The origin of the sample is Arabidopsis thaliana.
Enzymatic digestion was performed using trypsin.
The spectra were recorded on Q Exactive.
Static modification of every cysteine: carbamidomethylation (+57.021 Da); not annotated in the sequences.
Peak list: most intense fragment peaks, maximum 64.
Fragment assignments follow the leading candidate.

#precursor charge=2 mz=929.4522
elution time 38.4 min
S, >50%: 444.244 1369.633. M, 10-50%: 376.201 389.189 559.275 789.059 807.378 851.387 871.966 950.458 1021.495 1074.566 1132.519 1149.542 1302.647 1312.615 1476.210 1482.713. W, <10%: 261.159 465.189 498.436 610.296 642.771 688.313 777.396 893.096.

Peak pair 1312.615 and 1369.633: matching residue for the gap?
A gap of 57.018 fits glycine (G), residue mass 57.021.

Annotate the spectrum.
261.159  internal FL
444.244  y4
559.275  y5
688.313  y6
851.387  y7
950.458  y8
1021.495  y9
1132.519  y10-17
1149.542  y10
1312.615  y11
1369.633  y12
1482.713  y13

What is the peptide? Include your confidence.
VEFLGYQAVYEDPEAK
Conf.: 99%

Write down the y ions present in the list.
y4, y5, y6, y7, y8, y9, y10, y11, y12 and y13.

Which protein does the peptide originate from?
DNA topoisomerase (At4g31210, F4JRX3), residues 893 to 908 (other genes whose proteins hold it: 4).

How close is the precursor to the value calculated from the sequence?
A theoretical m/z of 929.4489 puts the error at +3.6 ppm.